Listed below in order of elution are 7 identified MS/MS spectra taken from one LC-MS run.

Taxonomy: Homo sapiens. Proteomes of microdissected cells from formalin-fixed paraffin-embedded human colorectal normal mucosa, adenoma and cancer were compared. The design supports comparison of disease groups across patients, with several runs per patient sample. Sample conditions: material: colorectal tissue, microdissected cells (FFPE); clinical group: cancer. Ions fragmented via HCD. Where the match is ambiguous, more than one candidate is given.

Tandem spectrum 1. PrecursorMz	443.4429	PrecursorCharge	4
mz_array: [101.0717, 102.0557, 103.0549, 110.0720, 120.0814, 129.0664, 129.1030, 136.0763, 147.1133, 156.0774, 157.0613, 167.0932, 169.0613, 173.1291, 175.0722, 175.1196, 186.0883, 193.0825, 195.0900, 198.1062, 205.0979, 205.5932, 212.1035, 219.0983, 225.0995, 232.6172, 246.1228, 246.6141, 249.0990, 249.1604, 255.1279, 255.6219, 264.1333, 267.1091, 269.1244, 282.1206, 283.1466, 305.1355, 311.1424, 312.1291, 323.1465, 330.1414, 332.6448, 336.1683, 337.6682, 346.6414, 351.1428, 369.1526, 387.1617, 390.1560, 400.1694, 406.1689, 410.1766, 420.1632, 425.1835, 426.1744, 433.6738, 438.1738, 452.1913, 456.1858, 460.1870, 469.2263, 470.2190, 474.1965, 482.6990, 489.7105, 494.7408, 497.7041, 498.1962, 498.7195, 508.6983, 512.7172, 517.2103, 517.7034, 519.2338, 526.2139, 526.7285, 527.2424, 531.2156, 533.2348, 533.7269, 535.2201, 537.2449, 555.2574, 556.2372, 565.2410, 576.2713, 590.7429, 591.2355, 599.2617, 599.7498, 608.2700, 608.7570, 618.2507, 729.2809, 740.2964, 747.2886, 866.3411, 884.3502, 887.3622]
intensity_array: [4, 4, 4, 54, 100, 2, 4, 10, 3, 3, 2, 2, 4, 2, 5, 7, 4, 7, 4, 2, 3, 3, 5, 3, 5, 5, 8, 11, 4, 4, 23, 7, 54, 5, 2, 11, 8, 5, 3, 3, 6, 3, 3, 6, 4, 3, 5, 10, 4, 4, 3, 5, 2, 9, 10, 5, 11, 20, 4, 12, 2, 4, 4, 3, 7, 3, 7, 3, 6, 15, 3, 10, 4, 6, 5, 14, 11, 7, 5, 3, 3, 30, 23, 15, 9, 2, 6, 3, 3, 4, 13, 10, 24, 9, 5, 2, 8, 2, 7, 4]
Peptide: SGHSSVFGQHESGSGHSS - 0.99
Monoisotopic mass: 1769.7354 Da
Share of listed intensity explained: 56%
Ion assignments: {"120.0814": "immonium F", "110.0720": "immonium H", "535.2201": "y11++", "608.7570": "y12++", "537.2449": "b6-H2O+", "438.1738": "b5-H2O+", "555.2574": "b6+", "526.2139": "y11-H2O++", "599.7498": "y12-H2O++", "456.1858": "b5+", "282.1206": "b3+", "433.6738": "y9-H2O++", "369.1526": "b4+", "618.2507": "y7+", "747.2886": "y8+", "193.0825": "y2+", "884.3502": "y9+", "498.1962": "y10-NH3++", "323.1465": "GQH internal", "351.1428": "b4-H2O+", "225.0995": "HS internal", "175.0722": "y2-H2O+", "267.1091": "HE internal", "531.2156": "y6+", "729.2809": "y8-H2O+", "406.1689": "y12+++", "195.0900": "GH internal", "186.0883": "GQ internal", "101.0717": "immonium Q", "102.0557": "immonium E", "470.2190": "FGQH internal", "249.0990": "HE-H2O internal", "387.1617": "y4+", "452.1913": "GQHE internal", "497.7041": "y10-H2O++", "474.1965": "y5+", "312.1291": "y3-H2O+", "330.1414": "y3+", "205.0979": "FG internal", "866.3411": "y9-H2O+", "269.1244": "b6-H2O++", "167.0932": "GH-CO internal"}

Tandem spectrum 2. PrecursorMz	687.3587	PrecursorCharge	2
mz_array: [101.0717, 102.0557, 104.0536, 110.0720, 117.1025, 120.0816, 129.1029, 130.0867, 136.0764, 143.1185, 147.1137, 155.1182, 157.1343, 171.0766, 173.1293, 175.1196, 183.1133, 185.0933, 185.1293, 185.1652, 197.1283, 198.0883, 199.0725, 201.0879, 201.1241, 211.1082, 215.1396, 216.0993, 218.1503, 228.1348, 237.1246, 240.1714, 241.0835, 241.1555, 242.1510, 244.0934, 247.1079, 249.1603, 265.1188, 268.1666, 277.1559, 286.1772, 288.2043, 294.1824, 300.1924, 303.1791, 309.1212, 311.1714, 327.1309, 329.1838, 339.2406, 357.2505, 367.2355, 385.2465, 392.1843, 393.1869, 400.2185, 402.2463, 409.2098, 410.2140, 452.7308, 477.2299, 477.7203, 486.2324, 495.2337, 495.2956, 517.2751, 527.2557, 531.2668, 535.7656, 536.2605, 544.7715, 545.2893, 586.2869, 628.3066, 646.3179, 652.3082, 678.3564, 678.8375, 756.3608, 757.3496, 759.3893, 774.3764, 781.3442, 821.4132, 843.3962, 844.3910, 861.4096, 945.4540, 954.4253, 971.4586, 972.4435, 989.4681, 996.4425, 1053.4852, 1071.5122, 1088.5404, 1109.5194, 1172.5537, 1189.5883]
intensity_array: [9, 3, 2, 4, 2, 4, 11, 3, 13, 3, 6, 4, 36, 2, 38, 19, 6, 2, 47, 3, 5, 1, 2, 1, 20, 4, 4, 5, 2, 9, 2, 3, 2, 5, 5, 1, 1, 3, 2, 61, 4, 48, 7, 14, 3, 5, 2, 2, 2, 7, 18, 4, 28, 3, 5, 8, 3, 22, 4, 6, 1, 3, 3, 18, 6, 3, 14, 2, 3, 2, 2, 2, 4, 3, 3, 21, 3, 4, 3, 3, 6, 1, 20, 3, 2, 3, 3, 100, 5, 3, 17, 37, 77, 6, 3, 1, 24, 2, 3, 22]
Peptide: ALTVQSQEDNLR - 0.99
Monoisotopic mass: 1372.6947 Da
Share of listed intensity explained: 79%
Ion assignments: {"861.4096": "y7+", "989.4681": "y8+", "268.1666": "b3-H2O+", "286.1772": "b3+", "185.1293": "b2+", "173.1293": "TV-CO internal", "972.4435": "y8-NH3+", "157.1343": "a2+", "367.2355": "b4-H2O+", "1088.5404": "y9+", "1189.5883": "y10+", "402.2463": "y3+", "646.3179": "y5+", "201.1241": "TV internal", "774.3764": "y6+", "175.1196": "y1+", "486.2324": "y8-H2O++", "971.4586": "y8-H2O+", "517.2751": "y4+", "101.0717": "immonium Q", "228.1348": "VQ internal", "288.2043": "y2+", "329.1838": "TVQ internal", "757.3496": "y6-NH3+", "495.2337": "y8++", "183.1133": "TV-H2O internal", "197.1283": "LT-H2O internal", "216.0993": "QS internal", "215.1396": "LT internal", "678.3564": "p-H2O++", "357.2505": "a4+", "844.3910": "y7-NH3+", "843.3962": "y7-H2O+", "495.2956": "b5-H2O+", "1172.5537": "y10-NH3+", "586.2869": "y10-H2O++", "678.8375": "p-NH3++", "385.2465": "b4+", "628.3066": "y5-H2O+", "756.3608": "y6-H2O+", "102.0557": "immonium E", "536.2605": "y9-NH3++", "544.7715": "y9++", "535.7656": "y9-H2O++", "311.1714": "TVQ-H2O internal", "198.0883": "QS-H2O internal", "1071.5122": "y9-NH3+"}

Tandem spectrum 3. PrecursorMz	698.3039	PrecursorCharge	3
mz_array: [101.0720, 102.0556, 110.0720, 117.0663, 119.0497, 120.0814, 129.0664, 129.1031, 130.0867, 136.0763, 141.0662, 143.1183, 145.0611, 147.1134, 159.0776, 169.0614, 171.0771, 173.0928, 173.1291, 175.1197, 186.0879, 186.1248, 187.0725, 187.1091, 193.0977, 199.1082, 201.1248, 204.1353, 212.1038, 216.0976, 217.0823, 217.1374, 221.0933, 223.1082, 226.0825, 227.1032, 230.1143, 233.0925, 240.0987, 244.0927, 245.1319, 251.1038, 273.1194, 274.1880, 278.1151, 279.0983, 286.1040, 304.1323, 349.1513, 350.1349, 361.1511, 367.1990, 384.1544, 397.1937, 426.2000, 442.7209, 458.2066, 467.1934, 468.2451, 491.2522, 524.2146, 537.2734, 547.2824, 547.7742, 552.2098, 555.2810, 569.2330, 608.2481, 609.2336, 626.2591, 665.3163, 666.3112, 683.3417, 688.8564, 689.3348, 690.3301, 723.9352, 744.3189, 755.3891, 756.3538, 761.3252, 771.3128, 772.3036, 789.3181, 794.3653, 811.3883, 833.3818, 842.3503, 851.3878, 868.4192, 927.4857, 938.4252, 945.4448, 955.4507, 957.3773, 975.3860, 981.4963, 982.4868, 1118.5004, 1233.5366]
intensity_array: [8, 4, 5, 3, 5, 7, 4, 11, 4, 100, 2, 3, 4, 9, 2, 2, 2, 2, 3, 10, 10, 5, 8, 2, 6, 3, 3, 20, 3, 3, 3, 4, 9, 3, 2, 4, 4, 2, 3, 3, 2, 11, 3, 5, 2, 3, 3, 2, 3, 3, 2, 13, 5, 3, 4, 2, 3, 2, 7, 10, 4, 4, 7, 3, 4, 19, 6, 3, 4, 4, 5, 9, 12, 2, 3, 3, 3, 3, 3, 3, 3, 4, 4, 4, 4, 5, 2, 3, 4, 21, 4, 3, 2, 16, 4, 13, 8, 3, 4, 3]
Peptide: YGYGQGYADYSGQQSTYGK - 0.99
Monoisotopic mass: 2091.8810 Da
Share of listed intensity explained: 73%
Ion assignments: {"136.0763": "immonium Y", "868.4192": "y8+", "204.1353": "y2+", "555.2810": "y5+", "955.4507": "y9+", "975.3860": "b9+", "367.1990": "y3+", "683.3417": "y6+", "251.1038": "YS internal", "129.1031": "y1-H2O+", "186.0879": "GQ internal", "666.3112": "y6-NH3+", "147.1134": "y1+", "221.0933": "b2+", "101.0720": "immonium Q", "187.0725": "AD internal", "468.2451": "y4+", "569.2330": "b5+", "193.0977": "a2+", "384.1544": "b3+", "186.1248": "y2-H2O+", "811.3883": "y7+", "665.3163": "y6-H2O+", "609.2336": "b6-NH3+", "789.3181": "b7+", "771.3128": "b7-H2O+", "537.2734": "y5-H2O+", "626.2591": "b6+", "851.3878": "y8-NH3+", "426.2000": "y8-NH3++", "552.2098": "b5-NH3+", "772.3036": "b7-NH3+", "794.3653": "y7-NH3+", "145.0611": "SG internal", "130.0867": "y1-NH3+", "957.3773": "b9-H2O+", "1118.5004": "y10+", "350.1349": "YAD internal", "223.1082": "YS-CO internal", "938.4252": "y9-NH3+", "761.3252": "a7+", "349.1513": "YGQ internal", "273.1194": "SGQ internal", "608.2481": "b6-H2O+", "279.0983": "DY internal", "842.3503": "b8-H2O+", "117.0663": "SG-CO internal", "397.1937": "y7-H2O++", "1233.5366": "y11+", "216.0976": "QS internal", "187.1091": "y2-NH3+", "233.0925": "YS-H2O internal", "278.1151": "GYG internal", "159.0776": "AD-CO internal"}

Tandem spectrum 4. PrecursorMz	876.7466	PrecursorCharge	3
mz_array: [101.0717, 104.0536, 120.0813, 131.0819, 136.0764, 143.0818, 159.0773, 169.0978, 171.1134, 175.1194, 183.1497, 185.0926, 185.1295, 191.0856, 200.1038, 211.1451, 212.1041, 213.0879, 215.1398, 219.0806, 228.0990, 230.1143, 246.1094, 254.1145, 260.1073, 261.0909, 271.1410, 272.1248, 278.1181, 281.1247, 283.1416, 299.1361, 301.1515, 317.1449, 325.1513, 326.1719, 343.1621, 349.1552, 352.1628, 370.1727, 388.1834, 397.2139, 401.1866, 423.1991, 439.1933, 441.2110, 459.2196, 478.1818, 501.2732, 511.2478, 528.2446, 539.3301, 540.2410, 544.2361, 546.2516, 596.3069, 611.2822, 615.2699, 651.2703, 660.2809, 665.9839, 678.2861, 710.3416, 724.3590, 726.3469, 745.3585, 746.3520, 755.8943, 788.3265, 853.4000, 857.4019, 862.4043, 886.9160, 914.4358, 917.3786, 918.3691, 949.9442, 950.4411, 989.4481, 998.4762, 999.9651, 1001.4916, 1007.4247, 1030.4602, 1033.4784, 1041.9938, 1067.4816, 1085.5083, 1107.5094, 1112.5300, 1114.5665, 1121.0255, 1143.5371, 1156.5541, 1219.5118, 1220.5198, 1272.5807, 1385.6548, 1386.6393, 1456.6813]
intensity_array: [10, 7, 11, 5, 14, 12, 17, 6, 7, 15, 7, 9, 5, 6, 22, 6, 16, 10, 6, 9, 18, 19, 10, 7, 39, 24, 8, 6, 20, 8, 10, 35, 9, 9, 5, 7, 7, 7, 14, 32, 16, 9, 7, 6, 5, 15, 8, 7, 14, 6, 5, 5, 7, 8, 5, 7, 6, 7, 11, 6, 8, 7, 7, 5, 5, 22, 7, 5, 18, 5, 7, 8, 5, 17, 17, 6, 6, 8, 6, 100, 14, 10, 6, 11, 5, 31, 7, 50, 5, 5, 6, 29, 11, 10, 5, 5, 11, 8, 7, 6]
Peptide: SASAAASSPAGGGAEALELLEHC(+57.02)GVC(+57.02)R - 0.99
Monoisotopic mass: 2627.2068 Da
Share of listed intensity explained: 61%
Ion assignments: {"998.4762": "y19++", "1085.5083": "y21++", "260.1073": "VC(+57.02) internal", "299.1361": "b4-H2O+", "370.1727": "b5-H2O+", "1041.9938": "y20++", "1121.0255": "y22++", "230.1143": "ASA internal", "228.0990": "b3-H2O+", "788.3265": "y6+", "914.4358": "y17++", "917.3786": "y7+", "159.0773": "b2+", "388.1834": "b5+", "212.1041": "ASA-H2O internal", "441.2110": "b6-H2O+", "175.1194": "y1+", "143.0818": "AA internal", "1272.5807": "y10+", "1030.4602": "y8+", "651.2703": "y5+", "1143.5371": "y9+", "246.1094": "b3+", "283.1416": "PAGG internal", "1156.5541": "y23++", "301.1515": "ASAA internal", "317.1449": "b4+", "185.0926": "SP internal", "1385.6548": "y11+", "950.4411": "y18++ isotope", "459.2196": "b6+", "615.2699": "b8-H2O+", "254.1145": "SSP-H2O internal", "857.4019": "y15++", "343.1621": "ASSP internal", "1456.6813": "y12+", "989.4481": "y19-H2O++", "169.0978": "PA internal", "272.1248": "SSP internal", "949.9442": "y18++", "528.2446": "b7-H2O+", "1112.5300": "y22-NH3++", "1033.4784": "y20-NH3++", "131.0819": "a2+", "546.2516": "b7+", "185.1295": "AL internal"}

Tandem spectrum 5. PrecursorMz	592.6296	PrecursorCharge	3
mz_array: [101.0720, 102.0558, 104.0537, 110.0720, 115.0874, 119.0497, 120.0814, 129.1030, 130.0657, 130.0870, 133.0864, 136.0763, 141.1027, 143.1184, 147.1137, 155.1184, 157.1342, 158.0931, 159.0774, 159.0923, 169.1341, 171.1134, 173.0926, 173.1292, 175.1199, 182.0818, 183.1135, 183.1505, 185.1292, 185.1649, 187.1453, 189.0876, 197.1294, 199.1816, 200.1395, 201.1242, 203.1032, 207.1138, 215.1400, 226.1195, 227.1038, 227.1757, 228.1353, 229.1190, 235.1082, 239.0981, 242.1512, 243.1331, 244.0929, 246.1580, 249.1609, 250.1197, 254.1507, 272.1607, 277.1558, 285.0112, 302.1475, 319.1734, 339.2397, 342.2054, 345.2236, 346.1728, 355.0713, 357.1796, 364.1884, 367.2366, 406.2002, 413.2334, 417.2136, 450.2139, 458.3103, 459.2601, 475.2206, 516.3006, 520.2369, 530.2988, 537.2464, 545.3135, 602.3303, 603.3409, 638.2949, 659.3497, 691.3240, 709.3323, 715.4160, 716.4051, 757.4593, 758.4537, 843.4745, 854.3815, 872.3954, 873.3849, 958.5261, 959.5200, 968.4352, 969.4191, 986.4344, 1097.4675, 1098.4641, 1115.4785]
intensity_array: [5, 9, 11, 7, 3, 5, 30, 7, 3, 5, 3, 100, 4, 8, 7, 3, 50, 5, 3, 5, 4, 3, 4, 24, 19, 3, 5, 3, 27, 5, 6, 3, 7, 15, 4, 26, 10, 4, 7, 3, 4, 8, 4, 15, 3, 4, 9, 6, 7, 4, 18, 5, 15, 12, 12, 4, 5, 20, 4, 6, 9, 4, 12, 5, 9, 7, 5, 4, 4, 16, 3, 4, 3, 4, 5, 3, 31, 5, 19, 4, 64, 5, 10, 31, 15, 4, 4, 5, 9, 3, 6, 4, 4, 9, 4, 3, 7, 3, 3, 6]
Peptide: ALSIYLENYATSMGSR - 0.99
Monoisotopic mass: 1774.8560 Da
Share of listed intensity explained: 62%
Ion assignments: {"136.0763": "immonium Y", "638.2949": "y6+", "157.1342": "a2+", "709.3323": "y7+", "537.2464": "y5+", "185.1292": "b2+", "201.1242": "LS internal", "173.1292": "LS-CO internal", "319.1734": "y3+", "175.1199": "y1+", "249.1609": "IY-CO internal", "450.2139": "y4+", "254.1507": "b3-H2O+", "272.1607": "b3+", "277.1558": "IY internal", "104.0537": "immonium M", "691.3240": "y7-H2O+", "102.0558": "immonium E", "364.1884": "SIY internal", "215.1400": "LE-CO internal", "244.0929": "EN internal", "367.2366": "b4-H2O+", "986.4344": "y9+", "243.1331": "LE internal", "872.3954": "y8+", "1115.4785": "y10+", "357.1796": "LEN internal", "302.1475": "y3-NH3+", "406.2002": "YLE internal", "183.1135": "LS-H2O internal", "158.0931": "y1-NH3+", "968.4352": "y9-H2O+", "207.1138": "YA-CO internal", "173.0926": "AT internal", "530.2988": "b5-H2O+", "235.1082": "YA internal", "1098.4641": "y10-NH3+", "1097.4675": "y10-H2O+", "854.3815": "y8-H2O+", "189.0876": "TS internal", "969.4191": "y9-NH3+"}

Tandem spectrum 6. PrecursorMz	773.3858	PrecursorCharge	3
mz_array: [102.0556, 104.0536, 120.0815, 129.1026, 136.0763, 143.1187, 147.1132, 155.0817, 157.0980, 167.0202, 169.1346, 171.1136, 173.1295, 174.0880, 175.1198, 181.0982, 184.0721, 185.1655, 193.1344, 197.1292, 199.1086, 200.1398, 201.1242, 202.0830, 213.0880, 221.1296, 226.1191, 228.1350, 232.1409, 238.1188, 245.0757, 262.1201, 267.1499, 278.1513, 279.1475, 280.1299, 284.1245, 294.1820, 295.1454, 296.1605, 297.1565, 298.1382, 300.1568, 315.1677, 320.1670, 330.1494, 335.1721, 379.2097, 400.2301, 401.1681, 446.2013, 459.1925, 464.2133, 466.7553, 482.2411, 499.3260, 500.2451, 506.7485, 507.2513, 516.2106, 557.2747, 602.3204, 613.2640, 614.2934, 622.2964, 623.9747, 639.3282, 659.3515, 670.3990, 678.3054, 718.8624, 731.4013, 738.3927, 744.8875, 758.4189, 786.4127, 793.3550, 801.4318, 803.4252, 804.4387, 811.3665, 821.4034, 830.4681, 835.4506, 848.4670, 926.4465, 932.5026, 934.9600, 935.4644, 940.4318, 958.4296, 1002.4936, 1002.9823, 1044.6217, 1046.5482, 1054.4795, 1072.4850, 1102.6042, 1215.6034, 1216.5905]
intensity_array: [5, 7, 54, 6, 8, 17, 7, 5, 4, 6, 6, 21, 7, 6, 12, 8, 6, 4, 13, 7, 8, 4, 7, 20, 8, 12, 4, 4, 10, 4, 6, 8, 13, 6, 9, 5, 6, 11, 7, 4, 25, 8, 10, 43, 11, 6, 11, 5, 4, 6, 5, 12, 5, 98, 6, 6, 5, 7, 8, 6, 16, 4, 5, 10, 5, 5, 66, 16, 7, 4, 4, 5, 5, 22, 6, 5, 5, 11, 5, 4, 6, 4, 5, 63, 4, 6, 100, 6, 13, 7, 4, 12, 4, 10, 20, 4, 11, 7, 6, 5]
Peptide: NSLPTMEGPPTFNPPVPYFGR - 0.99
Monoisotopic mass: 2317.1201 Da
Share of listed intensity explained: 66%
Ion assignments: {"932.5026": "y8+", "466.7553": "y8++", "639.3282": "y5+", "835.4506": "y7+", "120.0815": "immonium F", "315.1677": "b3+", "297.1565": "b3-H2O+", "744.8875": "y13++", "171.1136": "PT-CO internal", "1046.5482": "y9+", "202.0830": "b2+", "557.2747": "PPTFN internal", "175.1198": "y1+", "459.1925": "PTME internal", "1002.4936": "y18++", "320.1670": "y5++", "294.1820": "PPV internal", "232.1409": "y2+", "199.1086": "PT internal", "262.1201": "FN internal", "298.1382": "b3-NH3+", "136.0763": "immonium Y", "181.0982": "PT-H2O internal", "197.1292": "PV internal", "173.1295": "SL-CO internal", "104.0536": "immonium M", "201.1242": "SL internal", "284.1245": "EGP internal", "278.1513": "PPT-H2O internal", "184.0721": "b2-H2O+", "516.2106": "PTMEG internal", "169.1346": "PV-CO internal", "174.0880": "a2+", "330.1494": "PTM internal", "379.2097": "y3+", "738.3927": "y6+", "622.2964": "y5-NH3+", "155.0817": "GP internal", "102.0556": "immonium E", "613.2640": "PTMEGP internal", "296.1605": "PPT internal"}

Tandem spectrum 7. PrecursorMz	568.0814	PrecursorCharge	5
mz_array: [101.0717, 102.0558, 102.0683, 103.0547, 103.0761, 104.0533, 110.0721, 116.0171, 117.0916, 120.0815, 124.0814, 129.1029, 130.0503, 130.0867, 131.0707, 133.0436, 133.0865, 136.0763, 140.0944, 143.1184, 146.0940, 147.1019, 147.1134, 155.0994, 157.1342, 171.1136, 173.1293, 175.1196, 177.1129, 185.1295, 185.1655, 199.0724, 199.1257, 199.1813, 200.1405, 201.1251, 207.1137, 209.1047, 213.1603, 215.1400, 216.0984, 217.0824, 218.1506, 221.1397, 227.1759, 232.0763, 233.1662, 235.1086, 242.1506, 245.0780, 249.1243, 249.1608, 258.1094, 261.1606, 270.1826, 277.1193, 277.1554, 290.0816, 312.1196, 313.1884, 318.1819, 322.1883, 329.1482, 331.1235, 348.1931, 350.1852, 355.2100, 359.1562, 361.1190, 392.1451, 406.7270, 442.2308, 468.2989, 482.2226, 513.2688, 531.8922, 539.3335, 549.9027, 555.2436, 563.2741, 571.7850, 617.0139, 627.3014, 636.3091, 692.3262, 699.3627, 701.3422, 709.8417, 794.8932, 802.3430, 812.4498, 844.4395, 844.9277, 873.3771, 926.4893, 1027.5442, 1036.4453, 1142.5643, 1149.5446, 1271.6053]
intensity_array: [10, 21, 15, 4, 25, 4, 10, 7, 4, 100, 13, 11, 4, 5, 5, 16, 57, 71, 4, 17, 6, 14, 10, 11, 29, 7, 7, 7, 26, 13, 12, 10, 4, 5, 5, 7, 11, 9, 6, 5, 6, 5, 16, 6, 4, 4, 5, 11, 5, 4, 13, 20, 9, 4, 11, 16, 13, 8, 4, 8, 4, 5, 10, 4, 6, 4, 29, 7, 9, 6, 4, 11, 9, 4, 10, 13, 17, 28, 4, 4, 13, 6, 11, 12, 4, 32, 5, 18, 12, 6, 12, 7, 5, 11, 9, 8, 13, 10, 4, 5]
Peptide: ALQEAC(+57.02)EAYLVGLFEDTNLC(+57.02)AIHAK - 0.99
Monoisotopic mass: 2835.3572 Da
Share of listed intensity explained: 73%
Ion assignments: {"120.0815": "immonium F", "136.0763": "immonium Y", "699.3627": "y6+", "355.2100": "y3+", "157.1342": "a2+", "102.0558": "immonium E", "249.1608": "YL-CO internal", "709.8417": "y12++", "143.1184": "GL-CO internal", "539.3335": "y5+", "133.0436": "immonium C(cam)", "277.1193": "FE internal", "218.1506": "y2+", "571.7850": "y10++", "185.1295": "b2+", "277.1554": "YL internal", "1036.4453": "b9+", "249.1243": "FE-CO internal", "185.1655": "LV-CO internal", "812.4498": "y7+", "636.3091": "y11++", "794.8932": "y14++", "442.2308": "b4+", "129.1029": "y1-H2O+", "235.1086": "AY internal", "207.1137": "AY-CO internal", "873.3771": "b8+", "627.3014": "y11-H2O++", "270.1826": "LVG internal", "1142.5643": "y10+", "101.0717": "immonium Q", "147.1134": "y1+", "199.0724": "DT-H2O internal", "110.0721": "immonium H", "329.1482": "QEA internal", "513.2688": "b5+", "926.4893": "y8+", "361.1190": "EAC(+57.02) internal", "258.1094": "QE internal", "468.2989": "y4+", "209.1047": "HA internal", "313.1884": "b3+", "1027.5442": "y9+", "290.0816": "C(+57.02)E internal", "201.1251": "y2-NH3+", "171.1136": "GL internal", "844.4395": "y15++", "802.3430": "b7+", "348.1931": "AYL internal", "213.1603": "LV internal", "216.0984": "TN internal", "392.1451": "FED internal", "217.0824": "DT internal", "233.1662": "LF-CO internal", "322.1883": "AIH internal", "130.0867": "y1-NH3+", "1271.6053": "y11+", "200.1405": "y2-H2O+", "242.1506": "LQ internal", "406.7270": "y7++", "232.0763": "AC(+57.02) internal", "331.1235": "DTN internal", "245.0780": "ED internal", "350.1852": "y6++", "563.2741": "y10-NH3++", "318.1819": "GLF internal", "482.2226": "C(+57.02)AIH internal", "261.1606": "LF internal"}